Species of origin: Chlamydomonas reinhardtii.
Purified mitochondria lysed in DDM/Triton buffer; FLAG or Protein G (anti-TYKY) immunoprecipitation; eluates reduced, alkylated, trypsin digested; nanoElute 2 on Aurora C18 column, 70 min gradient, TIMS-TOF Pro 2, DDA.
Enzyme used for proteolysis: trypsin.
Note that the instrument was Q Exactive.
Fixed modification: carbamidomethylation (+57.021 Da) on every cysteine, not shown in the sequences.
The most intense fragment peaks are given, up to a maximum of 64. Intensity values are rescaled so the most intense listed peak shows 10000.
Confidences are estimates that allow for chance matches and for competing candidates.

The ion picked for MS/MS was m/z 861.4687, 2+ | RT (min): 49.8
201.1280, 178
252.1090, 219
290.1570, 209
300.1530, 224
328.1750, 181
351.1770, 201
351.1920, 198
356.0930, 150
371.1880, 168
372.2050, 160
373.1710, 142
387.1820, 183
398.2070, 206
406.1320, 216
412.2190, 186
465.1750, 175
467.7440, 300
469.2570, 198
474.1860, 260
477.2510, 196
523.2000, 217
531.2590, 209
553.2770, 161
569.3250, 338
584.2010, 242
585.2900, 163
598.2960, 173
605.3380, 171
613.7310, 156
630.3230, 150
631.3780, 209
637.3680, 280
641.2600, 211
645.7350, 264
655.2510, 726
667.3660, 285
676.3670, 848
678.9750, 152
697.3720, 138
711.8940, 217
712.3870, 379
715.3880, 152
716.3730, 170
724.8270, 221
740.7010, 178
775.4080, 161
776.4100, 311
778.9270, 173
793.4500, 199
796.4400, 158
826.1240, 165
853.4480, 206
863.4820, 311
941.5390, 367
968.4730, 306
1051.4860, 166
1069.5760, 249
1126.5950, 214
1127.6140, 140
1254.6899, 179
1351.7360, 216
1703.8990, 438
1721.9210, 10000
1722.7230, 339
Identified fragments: 637.3680 y5; 793.4500 y7; 1069.5760 y9; 1126.5950 y10; 1254.6899 y11; 1351.7360 y12; 676.3670 y12^2+; 711.8940 y13^2+; 776.4100 y14^2+; 300.1530 b3; 371.1880 b4; 667.3660 y12-18^2+; 968.4730 b10-18; 1721.9210 precursor
Shortlist:
#1 AVEAPKGEFGVYLVSR	fairly confident
Molecular formula: C79H124N20O23
Theoretical neutral mass: 1720.9148 Da
Error: +4.7 ppm
Matched intensity: 56%
Bonds covered: 8 of 15
Taxon: Chlamydomonas reinhardtii
Residues whose order the peaks leave open: A1-V2, E8-F9, G10-V11, Y12-R16